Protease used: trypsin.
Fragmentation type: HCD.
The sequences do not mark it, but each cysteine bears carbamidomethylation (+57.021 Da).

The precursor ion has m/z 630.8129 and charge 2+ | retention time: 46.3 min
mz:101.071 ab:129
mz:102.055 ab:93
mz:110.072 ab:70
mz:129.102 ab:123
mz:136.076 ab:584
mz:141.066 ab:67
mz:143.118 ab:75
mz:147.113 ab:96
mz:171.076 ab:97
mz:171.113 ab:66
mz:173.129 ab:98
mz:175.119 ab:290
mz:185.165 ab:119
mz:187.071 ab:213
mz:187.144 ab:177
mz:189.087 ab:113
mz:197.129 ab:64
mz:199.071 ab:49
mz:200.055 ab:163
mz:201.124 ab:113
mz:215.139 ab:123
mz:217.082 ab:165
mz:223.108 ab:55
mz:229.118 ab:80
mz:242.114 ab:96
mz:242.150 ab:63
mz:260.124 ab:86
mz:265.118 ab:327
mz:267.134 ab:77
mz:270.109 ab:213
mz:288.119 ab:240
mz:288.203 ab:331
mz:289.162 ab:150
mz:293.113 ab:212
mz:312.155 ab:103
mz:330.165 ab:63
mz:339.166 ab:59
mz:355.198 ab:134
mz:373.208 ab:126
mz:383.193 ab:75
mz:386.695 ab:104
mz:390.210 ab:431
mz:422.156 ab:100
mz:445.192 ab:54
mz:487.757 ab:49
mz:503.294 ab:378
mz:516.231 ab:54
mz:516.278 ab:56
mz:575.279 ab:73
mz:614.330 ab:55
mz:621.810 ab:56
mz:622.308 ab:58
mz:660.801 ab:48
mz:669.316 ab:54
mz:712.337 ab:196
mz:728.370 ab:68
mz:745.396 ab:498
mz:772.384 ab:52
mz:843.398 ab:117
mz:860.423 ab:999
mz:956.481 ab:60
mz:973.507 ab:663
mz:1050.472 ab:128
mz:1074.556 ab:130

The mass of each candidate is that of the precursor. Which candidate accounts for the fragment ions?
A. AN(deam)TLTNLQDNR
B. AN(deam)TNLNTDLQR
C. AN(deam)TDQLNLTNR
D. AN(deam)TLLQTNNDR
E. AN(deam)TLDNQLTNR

Best fit: E

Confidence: 99%
Annotation:
101.071 imm(Q)
175.119 y1+
187.071 b2+
187.144 internal-TL-CO
189.087 internal-N(deam)T-CO
197.129 internal-TL-H2O
199.071 internal-N(deam)T-H2O
201.124 internal-LD-CO
215.139 internal-TL
217.082 internal-N(deam)T
229.118 internal-LD
242.150 internal-QL
260.124 a3+
270.109 b3-H2O+
288.119 b3+
289.162 y2+
312.155 internal-N(deam)TL-H2O
330.165 internal-N(deam)TL
383.193 b4-H2O+
390.210 y3+
445.192 internal-N(deam)TLD
503.294 y4+
516.231 b5+
614.330 y5-NH3+
621.810 prec-H2O++
622.308 prec-H2O++ 13C
728.370 y6-NH3+
745.396 y6+
843.398 y7-NH3+
860.423 y7+
956.481 y8-NH3+
973.507 y8+
1074.556 y9+